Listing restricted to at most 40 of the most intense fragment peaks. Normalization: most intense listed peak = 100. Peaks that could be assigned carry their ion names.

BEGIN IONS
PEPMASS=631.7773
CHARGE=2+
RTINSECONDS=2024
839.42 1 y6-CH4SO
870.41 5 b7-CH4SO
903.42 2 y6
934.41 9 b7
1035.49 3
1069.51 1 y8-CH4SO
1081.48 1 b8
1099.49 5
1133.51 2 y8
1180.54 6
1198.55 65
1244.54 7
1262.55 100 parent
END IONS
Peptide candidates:
  ETERRM(ox)DFY (probable)
Modified residues: oxidation on M6
Chemical formula: C53H79N15O19S
Share of listed intensity explained: 59%
Protein match: Maturin (MTURN, Q8N3F0)
Location: 26-34
Species: Homo sapiens
Residues the ladder does not order: T2-E3, R4-D7

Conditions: organism=Homo sapiens. Recorded for this sample: strain: HCT116; material: colon cancer cells. Sample preparation did not include digestion with a protease. The instrument used was Orbitrap Fusion Lumos.